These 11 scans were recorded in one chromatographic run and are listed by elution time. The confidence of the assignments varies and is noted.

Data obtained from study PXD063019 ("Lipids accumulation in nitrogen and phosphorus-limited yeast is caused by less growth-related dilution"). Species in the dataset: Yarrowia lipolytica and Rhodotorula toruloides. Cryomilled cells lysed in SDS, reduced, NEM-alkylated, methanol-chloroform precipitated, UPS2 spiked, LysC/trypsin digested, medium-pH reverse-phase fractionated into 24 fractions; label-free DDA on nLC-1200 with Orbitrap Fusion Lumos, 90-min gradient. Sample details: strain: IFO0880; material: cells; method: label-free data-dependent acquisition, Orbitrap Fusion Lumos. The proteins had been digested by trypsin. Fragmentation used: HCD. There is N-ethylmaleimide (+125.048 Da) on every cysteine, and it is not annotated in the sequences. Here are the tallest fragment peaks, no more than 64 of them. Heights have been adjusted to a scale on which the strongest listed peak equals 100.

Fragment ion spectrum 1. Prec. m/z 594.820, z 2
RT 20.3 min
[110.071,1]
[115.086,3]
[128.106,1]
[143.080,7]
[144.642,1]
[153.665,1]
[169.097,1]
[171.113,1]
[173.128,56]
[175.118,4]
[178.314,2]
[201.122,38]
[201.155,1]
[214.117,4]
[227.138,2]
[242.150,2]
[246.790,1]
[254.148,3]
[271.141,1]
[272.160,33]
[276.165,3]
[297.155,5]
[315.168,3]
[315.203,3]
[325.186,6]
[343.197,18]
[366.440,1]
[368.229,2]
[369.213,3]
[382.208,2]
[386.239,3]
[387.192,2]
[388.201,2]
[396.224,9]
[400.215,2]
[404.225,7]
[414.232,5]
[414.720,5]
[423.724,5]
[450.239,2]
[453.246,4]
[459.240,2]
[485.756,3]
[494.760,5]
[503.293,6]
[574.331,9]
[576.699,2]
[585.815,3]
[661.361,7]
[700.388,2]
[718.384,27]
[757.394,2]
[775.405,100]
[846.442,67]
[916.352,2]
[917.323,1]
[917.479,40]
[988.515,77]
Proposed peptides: {"TVAAAGGSAVQTR": "99%"}
Peak identities:
115.09	int(AA-CO)
143.08	int(AA)
171.11	int(VA)
173.13	a2+
175.12	y1+
201.12	b2+
214.12	int(AAA)
242.15	int(VAA)
254.15	b3-H2O+
271.14	int(AAAG)
272.16	b3+
276.17	y2+
315.17	int(GSAV)
315.20	a4+
325.19	b4-H2O+
343.20	b4+
386.24	a5+
388.20	y8++
396.22	b5-H2O+
400.22	int(AVQT)
404.23	y3+
414.23	b5+
414.72	y9-H2O++
423.72	y9++
450.24	y10-H2O++
453.25	b6-H2O+
459.24	y10++
485.76	y11-H2O++
494.76	y11++
503.29	y4+
574.33	y5+
585.82	p-H2O++
661.36	y6+
718.38	y7+
757.39	y8-H2O+
775.41	y8+
846.44	y9+
917.48	y10+
988.52	y11+

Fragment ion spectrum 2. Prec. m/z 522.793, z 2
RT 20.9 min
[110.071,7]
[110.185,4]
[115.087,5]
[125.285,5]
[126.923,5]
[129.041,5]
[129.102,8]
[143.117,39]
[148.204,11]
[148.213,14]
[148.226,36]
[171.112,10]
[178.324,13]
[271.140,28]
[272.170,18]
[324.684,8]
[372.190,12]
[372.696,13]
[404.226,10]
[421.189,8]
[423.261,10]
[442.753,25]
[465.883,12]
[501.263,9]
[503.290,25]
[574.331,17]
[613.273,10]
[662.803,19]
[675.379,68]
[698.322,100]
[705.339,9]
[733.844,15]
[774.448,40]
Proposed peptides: {"AAQVTAVQTR": "99%"}
Peak identities:
115.09	a2+
271.14	b3+
404.23	y3+
442.75	y8-H2O++
503.29	y4+
574.33	y5+
675.38	y6+
774.45	y7+

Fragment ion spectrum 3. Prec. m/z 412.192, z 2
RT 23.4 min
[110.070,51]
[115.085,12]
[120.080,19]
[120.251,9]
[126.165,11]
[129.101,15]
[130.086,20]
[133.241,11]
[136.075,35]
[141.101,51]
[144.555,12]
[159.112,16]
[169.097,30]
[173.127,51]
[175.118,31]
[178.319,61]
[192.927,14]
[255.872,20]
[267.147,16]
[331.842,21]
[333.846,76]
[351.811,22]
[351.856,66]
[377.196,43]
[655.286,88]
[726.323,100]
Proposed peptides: {"PAYDAMR": "95%"}
Peak identities:
136.08	immonium Y
141.10	a2+
169.10	b2+
175.12	y1+
377.20	y3+
655.29	y5+
726.32	y6+

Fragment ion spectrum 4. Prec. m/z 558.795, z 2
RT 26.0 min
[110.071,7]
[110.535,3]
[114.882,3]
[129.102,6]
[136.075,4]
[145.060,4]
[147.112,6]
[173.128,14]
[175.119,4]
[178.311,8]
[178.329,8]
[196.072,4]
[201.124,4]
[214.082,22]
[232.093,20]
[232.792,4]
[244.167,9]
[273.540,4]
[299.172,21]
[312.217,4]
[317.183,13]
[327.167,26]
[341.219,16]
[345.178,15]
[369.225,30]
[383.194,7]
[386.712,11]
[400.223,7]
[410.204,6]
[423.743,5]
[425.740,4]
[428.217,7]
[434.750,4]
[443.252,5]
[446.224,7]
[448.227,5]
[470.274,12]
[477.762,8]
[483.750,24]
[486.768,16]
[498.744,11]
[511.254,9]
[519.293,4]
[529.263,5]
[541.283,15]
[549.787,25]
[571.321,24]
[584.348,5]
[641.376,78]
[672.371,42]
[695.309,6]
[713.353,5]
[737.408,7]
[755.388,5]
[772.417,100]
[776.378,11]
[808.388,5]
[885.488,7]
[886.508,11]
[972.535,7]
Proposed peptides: {"GSSIMGSRPPK": "99%"}
Peak identities:
129.10	y1-H2O+
145.06	b2+
147.11	y1+
173.13	int(SI-CO)
201.12	int(SI)
214.08	b3-H2O+
232.09	b3+
244.17	y2+
317.18	a4+
327.17	b4-H2O+
341.22	y3+
345.18	b4+
386.71	y7++
428.22	b9-H2O++
443.25	y8++
477.76	y9-H2O++
486.77	y9++
549.79	p-H2O++
584.35	y5+
641.38	y6+
755.39	y7-NH3+
772.42	y7+
776.38	b8+
885.49	y8+
972.54	y9+

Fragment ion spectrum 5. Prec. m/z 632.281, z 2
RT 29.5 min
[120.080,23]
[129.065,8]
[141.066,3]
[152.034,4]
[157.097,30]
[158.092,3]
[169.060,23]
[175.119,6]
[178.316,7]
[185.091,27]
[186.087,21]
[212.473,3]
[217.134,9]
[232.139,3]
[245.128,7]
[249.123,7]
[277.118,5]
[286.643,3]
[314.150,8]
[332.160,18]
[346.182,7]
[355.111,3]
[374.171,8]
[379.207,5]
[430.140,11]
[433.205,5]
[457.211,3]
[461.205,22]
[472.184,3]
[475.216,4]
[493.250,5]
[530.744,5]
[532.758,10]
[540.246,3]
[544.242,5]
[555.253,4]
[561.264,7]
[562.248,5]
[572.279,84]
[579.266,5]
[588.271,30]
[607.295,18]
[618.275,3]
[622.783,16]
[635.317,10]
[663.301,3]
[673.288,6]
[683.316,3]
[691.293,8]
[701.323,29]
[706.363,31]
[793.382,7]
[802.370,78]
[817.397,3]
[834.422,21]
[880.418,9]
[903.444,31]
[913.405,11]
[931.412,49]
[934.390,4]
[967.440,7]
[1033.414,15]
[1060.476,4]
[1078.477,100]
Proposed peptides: {"SPFETEPENGR as its M+1 isotope": "90%"}
Peak identities:
120.08	immonium F
157.10	a2+
158.09	y1-NH3+
175.12	y1+
185.09	b2+
217.13	int(PF-CO)
232.14	y2+
245.13	int(PF)
249.12	int(FE-CO)
277.12	int(FE)
286.64	y5++
314.15	b3-H2O+
332.16	b3+
346.18	y3+
374.17	int(PFE)
433.21	a4+
457.21	y4-H2O+
461.21	b4+
475.22	int(PFET)
530.74	y9-H2O++
544.24	b5-H2O+
555.25	y5-NH3+
562.25	b5+
572.28	y5+
579.27	y10-H2O++
588.27	y10++
622.78	p-H2O++
663.30	a6+
673.29	b6-H2O+
683.32	y6-H2O+
691.29	b6+
701.32	y6+
802.37	y7+
913.41	y8-H2O+
931.41	y8+
1060.48	y9-H2O+
1078.48	y9+

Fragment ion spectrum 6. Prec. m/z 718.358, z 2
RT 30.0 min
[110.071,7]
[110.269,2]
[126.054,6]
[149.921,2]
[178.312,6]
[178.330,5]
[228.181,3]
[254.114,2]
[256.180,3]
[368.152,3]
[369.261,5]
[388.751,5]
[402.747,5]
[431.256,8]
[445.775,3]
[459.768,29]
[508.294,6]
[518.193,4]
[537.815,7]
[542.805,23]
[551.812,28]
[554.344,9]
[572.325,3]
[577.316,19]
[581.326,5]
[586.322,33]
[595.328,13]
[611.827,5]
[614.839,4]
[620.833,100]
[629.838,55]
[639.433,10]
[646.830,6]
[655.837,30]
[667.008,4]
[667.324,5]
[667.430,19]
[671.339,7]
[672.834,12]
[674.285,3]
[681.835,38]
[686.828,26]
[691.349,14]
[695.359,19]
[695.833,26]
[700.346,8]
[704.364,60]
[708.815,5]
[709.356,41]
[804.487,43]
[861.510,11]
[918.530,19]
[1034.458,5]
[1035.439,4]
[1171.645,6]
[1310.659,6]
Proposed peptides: {"RVLGQLHGGPSSC": "99%"}
Peak identities:
110.07	immonium H
228.18	a2+
256.18	b2+
369.26	b3+
402.75	b7++
431.26	b8++
459.77	b9++
508.29	b10++
518.19	y4+
542.81	b11-H2O++
551.81	b11++
554.34	b5+
586.32	b12-H2O++
595.33	b12++
639.43	a6+
667.43	b6+
709.36	p-H2O++
804.49	b7+
861.51	b8+
918.53	b9+
1171.65	b12-H2O+

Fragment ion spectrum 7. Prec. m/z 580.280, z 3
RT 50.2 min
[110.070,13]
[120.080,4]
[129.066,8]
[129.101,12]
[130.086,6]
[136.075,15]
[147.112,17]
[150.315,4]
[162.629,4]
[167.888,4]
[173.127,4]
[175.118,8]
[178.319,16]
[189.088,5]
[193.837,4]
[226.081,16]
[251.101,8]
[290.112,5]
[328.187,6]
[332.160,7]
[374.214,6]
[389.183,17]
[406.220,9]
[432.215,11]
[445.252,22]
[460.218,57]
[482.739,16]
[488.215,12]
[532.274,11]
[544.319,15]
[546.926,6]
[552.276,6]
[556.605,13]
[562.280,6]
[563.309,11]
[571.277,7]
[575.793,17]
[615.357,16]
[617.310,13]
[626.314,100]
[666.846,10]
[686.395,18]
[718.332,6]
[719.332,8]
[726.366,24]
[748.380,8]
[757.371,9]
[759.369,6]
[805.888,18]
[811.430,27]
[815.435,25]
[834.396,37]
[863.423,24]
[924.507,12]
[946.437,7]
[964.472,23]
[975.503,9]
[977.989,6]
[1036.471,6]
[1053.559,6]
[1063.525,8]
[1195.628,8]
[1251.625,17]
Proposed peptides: {"AGD[-18.0106]YVTSVTHYSESIK": "85%", "another sequence or form": "15%"}
Peak identities:
110.07	immonium H
129.07	b2+
129.10	y1-H2O+
130.09	y1-NH3+
136.08	immonium Y
147.11	y1+
189.09	int(TS)
226.08	b3+
251.10	int(YS)
432.22	y7++
460.22	a5+
482.74	y8++
488.22	b5+
532.27	y9++
575.79	y10++
617.31	y11-H2O++
626.31	y11++
666.85	y12-H2O++
726.37	y6+
748.38	y13-H2O++
757.37	y13++
805.89	y14++
834.40	y15++
863.42	y7+
964.47	y8+
1251.63	y11+

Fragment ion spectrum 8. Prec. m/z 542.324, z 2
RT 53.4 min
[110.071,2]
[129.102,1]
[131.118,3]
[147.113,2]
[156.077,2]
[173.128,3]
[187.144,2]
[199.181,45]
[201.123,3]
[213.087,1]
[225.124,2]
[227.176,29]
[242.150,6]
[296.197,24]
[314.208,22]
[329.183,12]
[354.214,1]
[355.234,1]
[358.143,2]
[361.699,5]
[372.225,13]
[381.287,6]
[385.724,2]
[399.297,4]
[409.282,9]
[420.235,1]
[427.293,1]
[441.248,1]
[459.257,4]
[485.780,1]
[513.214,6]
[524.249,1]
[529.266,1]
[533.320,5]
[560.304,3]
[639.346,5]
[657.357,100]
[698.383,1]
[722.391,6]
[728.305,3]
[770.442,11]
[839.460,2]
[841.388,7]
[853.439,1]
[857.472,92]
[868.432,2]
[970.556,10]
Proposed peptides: {"ILSLPTSPAGK": "99%"}
Peak identities:
129.10	y1-H2O+
147.11	y1+
173.13	int(LS-CO)
199.18	a2+
201.12	int(LS)
227.18	b2+
296.20	b3-H2O+
314.21	b3+
329.18	y7++
354.21	y4-H2O+
372.23	y4+
385.72	y8++
399.30	a4+
409.28	b4-H2O+
420.24	y9-H2O++
427.29	b4+
441.25	y5-H2O+
459.26	y5+
485.78	y10++
533.32	p-H2O++
560.30	y6+
639.35	y7-H2O+
657.36	y7+
770.44	y8+
839.46	y9-H2O+
857.47	y9+
970.56	y10+

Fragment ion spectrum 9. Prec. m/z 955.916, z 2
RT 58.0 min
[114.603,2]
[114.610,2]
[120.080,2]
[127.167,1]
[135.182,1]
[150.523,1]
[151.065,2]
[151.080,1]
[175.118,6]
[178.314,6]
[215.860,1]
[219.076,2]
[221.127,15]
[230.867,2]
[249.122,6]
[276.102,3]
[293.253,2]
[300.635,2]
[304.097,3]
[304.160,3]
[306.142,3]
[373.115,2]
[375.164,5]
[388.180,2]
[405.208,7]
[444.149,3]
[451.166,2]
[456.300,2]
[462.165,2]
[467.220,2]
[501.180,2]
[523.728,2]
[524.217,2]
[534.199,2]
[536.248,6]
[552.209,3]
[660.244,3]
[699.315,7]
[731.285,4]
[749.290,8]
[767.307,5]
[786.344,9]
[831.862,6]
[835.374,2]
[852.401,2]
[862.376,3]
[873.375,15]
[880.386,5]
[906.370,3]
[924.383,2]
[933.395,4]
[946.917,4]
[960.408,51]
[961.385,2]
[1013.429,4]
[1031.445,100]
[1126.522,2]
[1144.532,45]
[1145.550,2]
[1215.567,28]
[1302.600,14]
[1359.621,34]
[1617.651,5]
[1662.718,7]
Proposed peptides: {"TFGCGSAIASSSYM[+15.9949]TER as its M+2 isotope": "75%", "another sequence or form": "25%"}
Peak identities:
120.08	immonium F
175.12	y1+
221.13	a2+
249.12	b2+
304.16	y2+
306.14	b3+
388.18	y3-NH3+
405.21	y3+
524.22	y9++
534.20	b4+
660.24	b6-H2O+
731.29	b7-H2O+
749.29	b7+
862.38	b8+
933.40	b9+

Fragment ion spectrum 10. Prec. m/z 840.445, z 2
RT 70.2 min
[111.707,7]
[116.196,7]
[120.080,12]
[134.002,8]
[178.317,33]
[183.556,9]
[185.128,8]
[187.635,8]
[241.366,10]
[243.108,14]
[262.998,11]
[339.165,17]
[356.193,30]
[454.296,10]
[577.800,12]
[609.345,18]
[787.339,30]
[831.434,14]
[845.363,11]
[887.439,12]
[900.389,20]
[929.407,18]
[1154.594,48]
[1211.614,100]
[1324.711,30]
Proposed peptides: {"QNLIGPGLYDIHSPR": "90%"}
Peak identities:
243.11	b2+
339.17	b3-NH3+
356.19	b3+
577.80	y10++
609.35	y5+
831.43	p-H2O++
887.44	y7+
1154.59	y10+
1211.61	y11+
1324.71	y12+

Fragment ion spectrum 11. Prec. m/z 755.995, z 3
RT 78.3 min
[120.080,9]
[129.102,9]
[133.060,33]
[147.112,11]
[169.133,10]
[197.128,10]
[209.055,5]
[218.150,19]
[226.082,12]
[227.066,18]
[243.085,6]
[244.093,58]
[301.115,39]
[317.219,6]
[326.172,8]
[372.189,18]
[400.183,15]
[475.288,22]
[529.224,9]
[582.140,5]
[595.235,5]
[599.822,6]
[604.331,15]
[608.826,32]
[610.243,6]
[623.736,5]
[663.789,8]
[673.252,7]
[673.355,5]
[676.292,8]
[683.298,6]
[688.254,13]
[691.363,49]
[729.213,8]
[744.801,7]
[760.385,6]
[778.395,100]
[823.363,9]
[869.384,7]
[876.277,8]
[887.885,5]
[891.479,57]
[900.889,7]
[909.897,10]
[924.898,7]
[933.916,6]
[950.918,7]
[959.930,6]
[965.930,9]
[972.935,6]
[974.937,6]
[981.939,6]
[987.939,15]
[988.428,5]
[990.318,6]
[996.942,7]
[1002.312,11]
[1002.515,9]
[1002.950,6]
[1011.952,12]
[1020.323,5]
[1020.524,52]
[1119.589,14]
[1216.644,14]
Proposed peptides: {"DQGVEFFSSPVELSSEGTVAK, carrying an iron(III) ion in place of three protons (+52.911 Da) at an undetermined site": "90%"}
Peak identities:
120.08	immonium F
129.10	y1-H2O+
147.11	y1+
169.13	int(PV-CO)
197.13	int(PV)
218.15	y2+
226.08	b2-H2O+
227.07	b2-NH3+
244.09	b2+
301.12	b3+
317.22	y3+
326.17	int(PVE)
372.19	a4+
400.18	b4+
475.29	y5+
582.14	b5+
599.82	y12-H2O++
604.33	y6+
608.83	y12++
673.36	y7-H2O+
691.36	y7+
729.21	b6+
760.39	y8-H2O+
778.40	y8+
876.28	b7+
891.48	y9+
924.90	y17-H2O++
1002.52	y10-H2O+
1002.95	y19-H2O++
1011.95	y19++
1020.52	y10+
1119.59	y11+
1216.64	y12+